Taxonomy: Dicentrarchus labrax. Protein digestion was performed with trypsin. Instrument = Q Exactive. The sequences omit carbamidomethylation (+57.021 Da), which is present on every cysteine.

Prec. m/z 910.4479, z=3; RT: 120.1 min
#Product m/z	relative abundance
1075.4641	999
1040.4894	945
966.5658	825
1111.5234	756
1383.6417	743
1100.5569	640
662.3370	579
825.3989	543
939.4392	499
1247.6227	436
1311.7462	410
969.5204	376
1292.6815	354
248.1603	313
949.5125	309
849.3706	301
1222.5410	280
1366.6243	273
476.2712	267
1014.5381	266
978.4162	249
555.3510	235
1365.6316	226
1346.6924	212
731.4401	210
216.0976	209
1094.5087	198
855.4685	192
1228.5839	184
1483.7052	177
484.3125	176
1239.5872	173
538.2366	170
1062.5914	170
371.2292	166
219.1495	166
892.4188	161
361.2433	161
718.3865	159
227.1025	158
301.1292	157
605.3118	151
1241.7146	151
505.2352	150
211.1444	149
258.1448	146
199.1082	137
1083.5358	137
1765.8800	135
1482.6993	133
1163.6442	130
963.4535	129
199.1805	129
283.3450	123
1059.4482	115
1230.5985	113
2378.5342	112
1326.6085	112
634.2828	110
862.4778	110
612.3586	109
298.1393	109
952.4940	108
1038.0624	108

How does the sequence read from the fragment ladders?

The precursor ion at m/z 910.4479 carries charge 3+, so its neutral mass is 2728.322 Da.

For the y series, read from the C-terminus and start from water plus a proton (19.018):
y2 248.1603: +229.1425 = a gap consistent with K + T
y3 361.2433: +113.0830 = L/I
y4 476.2712: +115.0279 = D
y5 605.3118: +129.0406 = E
y6 662.3370: +57.0252 = G
y7 825.3989: +163.0619 = Y
y8 939.4392: +114.0403 = N
y9 1040.4894: +101.0502 = T
y10 1111.5234: +71.0340 = A
y11 1239.5872: +128.0638 = Q
y12 1326.6085: +87.0213 = S
y13 1383.6417: +57.0332 = G
y14 1482.6993: +99.0576 = V
Delta (MH+ - last y): 1246.63 = a gap of unknown composition

Here is the b series, read from the N-terminus and starting from a proton (1.007):
b2 258.1448: +257.1375 = a gap consistent with E + K, or R + T
b3 371.2292: +113.0844 = L/I
b4 484.3125: +113.0833 = L/I
b5 555.3510: +71.0385 = A
b7 855.4685: +300.1175 = a gap consistent with H + Y, or N + W
b8 969.5204: +114.0519 = N
b9 1100.5569: +131.0365 = M
b10 1247.6227: +147.0658 = F
b11 1346.6924: +99.0697 = V

Together the steps give (257.1375 Da)LLA(300.1175 Da)NMFVGSQATNYGEDL(229.1425 Da), with each open stretch written as its mass. I and L are not distinguished.

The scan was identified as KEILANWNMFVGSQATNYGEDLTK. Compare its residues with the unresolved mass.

257.1375: KE, 257.138 by calculation
300.1175: NW, 300.122 by calculation
229.1425: TK, 229.143 by calculation
Calculated mass 2728.317 Da; observed 2728.322 Da.

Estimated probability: 99%
Peak assignments:
216.0976,int SQ
248.1603,y2+
258.1448,b2+
301.1292,int NW
361.2433,y3+
371.2292,b3+
476.2712,y4+
484.3125,b4+
555.3510,b5+
605.3118,y5+
662.3370,y6+
825.3989,y7+
855.4685,b7+
939.4392,y8+
952.4940,b8-NH3+
969.5204,b8+
1040.4894,y9+
1083.5358,b9-NH3+
1094.5087,y10-NH3+
1100.5569,b9+
1111.5234,y10+
1230.5985,b10-NH3+
1239.5872,y11+
1247.6227,b10+
1326.6085,y12+
1346.6924,b11+
1365.6316,y13-H2O+
1366.6243,y13-NH3+
1383.6417,y13+
1482.6993,y14+
1483.7052,y14+ iso1